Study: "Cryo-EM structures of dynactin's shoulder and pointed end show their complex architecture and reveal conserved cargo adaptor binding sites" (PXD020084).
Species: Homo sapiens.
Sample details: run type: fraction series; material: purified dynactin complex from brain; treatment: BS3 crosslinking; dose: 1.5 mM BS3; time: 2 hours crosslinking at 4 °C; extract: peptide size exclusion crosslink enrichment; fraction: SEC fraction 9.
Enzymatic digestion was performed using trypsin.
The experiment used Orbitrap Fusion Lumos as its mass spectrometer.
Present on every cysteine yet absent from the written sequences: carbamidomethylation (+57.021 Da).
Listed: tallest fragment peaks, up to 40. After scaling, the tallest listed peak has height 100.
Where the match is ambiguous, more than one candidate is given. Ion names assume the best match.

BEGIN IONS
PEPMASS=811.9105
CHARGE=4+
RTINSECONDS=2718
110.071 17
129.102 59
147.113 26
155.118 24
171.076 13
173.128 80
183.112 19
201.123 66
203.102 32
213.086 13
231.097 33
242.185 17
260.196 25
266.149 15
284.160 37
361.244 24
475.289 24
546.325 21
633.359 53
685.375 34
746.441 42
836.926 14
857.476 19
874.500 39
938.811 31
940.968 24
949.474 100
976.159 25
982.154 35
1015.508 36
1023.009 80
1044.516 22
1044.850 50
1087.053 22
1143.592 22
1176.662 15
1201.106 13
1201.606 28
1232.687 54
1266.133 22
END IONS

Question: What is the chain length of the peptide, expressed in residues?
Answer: 30 residues in total.

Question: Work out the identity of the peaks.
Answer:
147.113 → y1 +K
260.196 → y2 +L
361.244 → y3 +T
475.289 → y4 +N
546.325 → y5 +A
633.359 → y6 +S
746.441 → y7 +L
874.500 → y8 +Q
1232.687 → y12
685.375 → y13 2+ +H
949.474 → y18 2+
1023.009 → y19 2+ +F
1087.053 → y20 2+ +K
1143.592 → y21 2+ +L
1201.106 → y22 2+ +D
938.811 → y26 3+
1015.508 → y28 3+ +TE
1044.516 → y29 3+ +S
201.123 → b2 +LS
129.102 → y1-H2O
242.185 → y2-H2O
857.476 → y8-NH3
940.968 → y18-NH3 2+
183.112 → b2-H2O
284.160 → b3-H2O
173.128 → a2
203.102 → int TE-CO
213.086 → int TE-H2O
231.097 → int TE
110.071 → Imm-H
1044.850 → y29 3+ isotope
1201.606 → y22 2+ isotope

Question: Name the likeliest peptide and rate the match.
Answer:
1) LSTEGNLEDLKFPENMGHGSTIQLSANTLK, probability 99%

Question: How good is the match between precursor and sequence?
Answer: We calculate m/z 811.9093, so the error is +1.5 ppm.

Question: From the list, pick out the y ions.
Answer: y1, y2, y3, y4, y5, y6, y7, y8, y12, y13, y18, y19, y20, y21, y22, y26, y28 and y29.

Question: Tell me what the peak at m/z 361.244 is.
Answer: The ion y3 gives the peak at m/z 361.244; it corresponds to the last 3 residues (TLK), charge 1+.

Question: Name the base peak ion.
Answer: That peak, m/z 949.474, is y18 2+: the last 18 residues (PENMGHGSTIQLSANTLK), charge 2+.